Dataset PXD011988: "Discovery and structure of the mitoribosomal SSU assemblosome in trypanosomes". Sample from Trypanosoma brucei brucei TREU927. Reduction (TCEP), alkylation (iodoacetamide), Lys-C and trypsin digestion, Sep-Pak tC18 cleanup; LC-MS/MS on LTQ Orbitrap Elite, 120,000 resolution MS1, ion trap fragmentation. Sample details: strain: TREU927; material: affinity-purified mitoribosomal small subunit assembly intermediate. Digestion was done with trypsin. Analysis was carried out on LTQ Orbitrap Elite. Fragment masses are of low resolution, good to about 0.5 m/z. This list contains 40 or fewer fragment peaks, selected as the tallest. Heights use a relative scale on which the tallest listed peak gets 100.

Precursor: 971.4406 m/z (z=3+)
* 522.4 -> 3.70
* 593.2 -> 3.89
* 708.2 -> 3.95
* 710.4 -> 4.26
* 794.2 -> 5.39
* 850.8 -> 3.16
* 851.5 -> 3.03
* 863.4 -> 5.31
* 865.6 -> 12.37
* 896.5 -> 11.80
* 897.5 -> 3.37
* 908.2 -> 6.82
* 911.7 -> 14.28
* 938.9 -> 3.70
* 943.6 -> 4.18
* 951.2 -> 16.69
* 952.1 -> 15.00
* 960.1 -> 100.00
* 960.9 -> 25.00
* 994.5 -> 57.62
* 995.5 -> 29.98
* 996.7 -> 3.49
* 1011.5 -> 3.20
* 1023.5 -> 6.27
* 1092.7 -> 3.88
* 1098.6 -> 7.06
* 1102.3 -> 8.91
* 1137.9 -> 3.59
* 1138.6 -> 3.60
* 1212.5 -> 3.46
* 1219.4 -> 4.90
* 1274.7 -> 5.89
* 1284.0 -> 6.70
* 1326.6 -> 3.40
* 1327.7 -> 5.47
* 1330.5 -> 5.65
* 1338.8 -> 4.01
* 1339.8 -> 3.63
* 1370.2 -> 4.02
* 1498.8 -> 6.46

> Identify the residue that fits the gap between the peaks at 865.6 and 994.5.
The spacing of 128.9 matches glutamate (E), whose residue mass is 129.0.

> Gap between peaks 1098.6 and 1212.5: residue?
The observed gap, 113.9, agrees with the residue mass of asparagine (N), 114.0.

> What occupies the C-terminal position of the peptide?
The residue is arginine (R).

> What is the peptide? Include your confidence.
VHERPFVEPPPEGDNNSDGEAYETAR
Confidence in the match: high, 99%

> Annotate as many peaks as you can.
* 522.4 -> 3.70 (b4)
* 593.2 -> 3.89 (?)
* 708.2 -> 3.95 (?)
* 710.4 -> 4.26 (y6)
* 794.2 -> 5.39 (b14++)
* 850.8 -> 3.16 (?)
* 851.5 -> 3.03 (?)
* 863.4 -> 5.31 (?)
* 865.6 -> 12.37 (b7)
* 896.5 -> 11.80 (y8)
* 897.5 -> 3.37 (y8 M+1)
* 908.2 -> 6.82 (b16++)
* 911.7 -> 14.28 (y17++)
* 938.9 -> 3.70 (?)
* 943.6 -> 4.18 (?)
* 951.2 -> 16.69 (y18-H2O++ or b17++)
* 952.1 -> 15.00 (?)
* 960.1 -> 100.00 (y18++)
* 960.9 -> 25.00 (?)
* 994.5 -> 57.62 (b8)
* 995.5 -> 29.98 (b8 M+1)
* 996.7 -> 3.49 (?)
* 1011.5 -> 3.20 (y9)
* 1023.5 -> 6.27 (?)
* 1092.7 -> 3.88 (?)
* 1098.6 -> 7.06 (y10)
* 1102.3 -> 8.91 (b20++)
* 1137.9 -> 3.59 (?)
* 1138.6 -> 3.60 (y21-H2O++)
* 1212.5 -> 3.46 (y11)
* 1219.4 -> 4.90 (?)
* 1274.7 -> 5.89 (?)
* 1284.0 -> 6.70 (?)
* 1326.6 -> 3.40 (y12)
* 1327.7 -> 5.47 (?)
* 1330.5 -> 5.65 (?)
* 1338.8 -> 4.01 (y24++)
* 1339.8 -> 3.63 (?)
* 1370.2 -> 4.02 (?)
* 1498.8 -> 6.46 (y14)

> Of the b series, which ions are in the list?
b4, b7, b8, b14, b16 and b20.

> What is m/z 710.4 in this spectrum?
m/z 710.4 corresponds to y6, i.e. the last 6 residues (AYETAR), charge 1+.